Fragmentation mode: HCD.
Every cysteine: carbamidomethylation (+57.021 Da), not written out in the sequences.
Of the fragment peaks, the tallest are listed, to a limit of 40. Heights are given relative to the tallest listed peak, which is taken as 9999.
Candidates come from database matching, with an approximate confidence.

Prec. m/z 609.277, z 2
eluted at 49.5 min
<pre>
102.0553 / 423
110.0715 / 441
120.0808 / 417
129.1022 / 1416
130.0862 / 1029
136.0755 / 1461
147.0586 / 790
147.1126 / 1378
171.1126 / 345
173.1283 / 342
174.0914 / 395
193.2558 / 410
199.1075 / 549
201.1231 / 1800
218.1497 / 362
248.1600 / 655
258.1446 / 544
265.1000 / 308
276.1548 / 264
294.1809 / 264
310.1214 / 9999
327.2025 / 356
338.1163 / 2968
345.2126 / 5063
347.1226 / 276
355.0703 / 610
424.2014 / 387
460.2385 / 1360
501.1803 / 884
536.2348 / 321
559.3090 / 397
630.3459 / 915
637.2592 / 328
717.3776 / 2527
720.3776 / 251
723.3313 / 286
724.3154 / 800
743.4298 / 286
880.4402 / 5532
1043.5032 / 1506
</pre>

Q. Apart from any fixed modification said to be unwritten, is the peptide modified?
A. Yes. On the peptide: carbamylation on the N-terminus.

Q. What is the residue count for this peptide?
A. The peptide is 10 residues long.

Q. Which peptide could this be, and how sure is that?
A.
- [+43.0058]-MYYSAVDPTK, very high, 99%

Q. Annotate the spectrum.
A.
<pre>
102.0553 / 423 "n/a"
110.0715 / 441 "n/a"
120.0808 / 417 "n/a"
129.1022 / 1416 "y1-H2O"
130.0862 / 1029 "y1-NH3"
136.0755 / 1461 "Imm-Y"
147.0586 / 790 "a1"
147.1126 / 1378 "y1"
171.1126 / 345 "int AV"
173.1283 / 342 "n/a"
174.0914 / 395 "n/a"
193.2558 / 410 "n/a"
199.1075 / 549 "int PT"
201.1231 / 1800 "n/a"
218.1497 / 362 "n/a"
248.1600 / 655 "y2"
258.1446 / 544 "int SAV"
265.1000 / 308 "n/a"
276.1548 / 264 "n/a"
294.1809 / 264 "n/a"
310.1214 / 9999 "a2"
327.2025 / 356 "y3-H2O"
338.1163 / 2968 "b2"
345.2126 / 5063 "y3"
347.1226 / 276 "n/a"
355.0703 / 610 "n/a"
424.2014 / 387 "n/a"
460.2385 / 1360 "y4"
501.1803 / 884 "b3"
536.2348 / 321 "n/a"
559.3090 / 397 "y5"
630.3459 / 915 "y6"
637.2592 / 328 "n/a"
717.3776 / 2527 "y7"
720.3776 / 251 "n/a"
723.3313 / 286 "n/a"
724.3154 / 800 "n/a"
743.4298 / 286 "n/a"
880.4402 / 5532 "y8"
1043.5032 / 1506 "y9"
</pre>

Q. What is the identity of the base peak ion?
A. The annotation at m/z 310.1214 is a2, which stands for the first 2 residues (MY), charge 1+, minus CO.

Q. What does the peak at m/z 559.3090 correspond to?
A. m/z 559.3090 is identified as y5, representing the last 5 residues (VDPTK), charge 1+.

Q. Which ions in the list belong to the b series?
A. b2 and b3.